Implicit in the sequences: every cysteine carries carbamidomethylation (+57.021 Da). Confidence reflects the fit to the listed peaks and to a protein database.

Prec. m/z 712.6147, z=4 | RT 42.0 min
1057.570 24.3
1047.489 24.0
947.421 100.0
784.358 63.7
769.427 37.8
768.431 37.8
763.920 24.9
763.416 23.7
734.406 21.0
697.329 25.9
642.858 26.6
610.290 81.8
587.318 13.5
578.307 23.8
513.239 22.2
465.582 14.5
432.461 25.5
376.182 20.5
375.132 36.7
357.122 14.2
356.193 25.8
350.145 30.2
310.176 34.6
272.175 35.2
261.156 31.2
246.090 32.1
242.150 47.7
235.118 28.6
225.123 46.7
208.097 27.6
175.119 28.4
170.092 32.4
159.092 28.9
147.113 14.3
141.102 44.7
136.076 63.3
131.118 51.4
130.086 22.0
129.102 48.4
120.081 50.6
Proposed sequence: (ac)-GIFRVHQFEKIEQFVYSSPHDNK (0.90)
Modified residues: acetylation on the N-terminus
Chemical formula: C131H191N35O37
Theoretical neutral mass: 2846.4140 Da
Error: +5.5 ppm
Matched intensity: 49%
Bond coverage: 10 of 22
Order taken from the database: G1-K10, I11-E12, Q13-V15
Labelled peaks: 147.113 is y1, 261.156 is y2, 376.182 is y3, 513.239 is y4, 610.290 is y5, 697.329 is y6, 784.358 is y7, 947.421 is y8, 642.858 is b10 2+, 763.920 is b12 2+, 129.102 is y1-H2O, 130.086 is y1-NH3, 734.406 is b6-H2O, 235.118 is int PH, 350.145 is int PHD, 120.081 is Imm-F, 136.076 is Imm-Y

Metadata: The biological source of the sample is Homo sapiens. Protease used: trypsin. Fragmentation = HCD.